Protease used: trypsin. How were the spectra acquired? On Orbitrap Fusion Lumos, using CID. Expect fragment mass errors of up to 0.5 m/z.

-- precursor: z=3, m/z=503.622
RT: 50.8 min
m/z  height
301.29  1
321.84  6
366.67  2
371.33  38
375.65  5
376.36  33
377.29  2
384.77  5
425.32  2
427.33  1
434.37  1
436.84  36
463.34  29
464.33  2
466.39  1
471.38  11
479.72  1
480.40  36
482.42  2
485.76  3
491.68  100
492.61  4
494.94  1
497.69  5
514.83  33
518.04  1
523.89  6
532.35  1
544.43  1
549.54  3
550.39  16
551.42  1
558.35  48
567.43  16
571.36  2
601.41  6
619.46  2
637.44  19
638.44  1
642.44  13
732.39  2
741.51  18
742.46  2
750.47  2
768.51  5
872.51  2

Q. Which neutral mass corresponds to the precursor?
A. Taking the proton mass 1.00728 off the m/z and then multiplying by 3 gives 1507.844 Da.

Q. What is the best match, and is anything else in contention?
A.
1) [TMT6plex]-GAAAAAVMSSSK[TMT6plex], 0.99

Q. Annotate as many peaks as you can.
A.
m/z 376.36: y1
m/z 463.34: y2
m/z 550.39: y3
m/z 637.44: y4
m/z 768.51: y5
m/z 384.77: y5++
m/z 642.44: b6
m/z 321.84: b6++
m/z 741.51: b7
m/z 371.33: b7++
m/z 872.51: b8
m/z 436.84: b8++
m/z 480.40: b9++
m/z 523.89: b10++
m/z 750.47: y5-H2O
m/z 471.38: b9-H2O++
m/z 514.83: b10-H2O++
m/z 558.35: b11-H2O++
m/z 567.43: b11++ or y10-H2O++
m/z 497.69: p-H2O+++
m/z 377.29: y1 M+1
m/z 464.33: y2 M+1
m/z 551.42: y3 M+1
m/z 638.44: y4 M+1
m/z 742.46: b7 M+1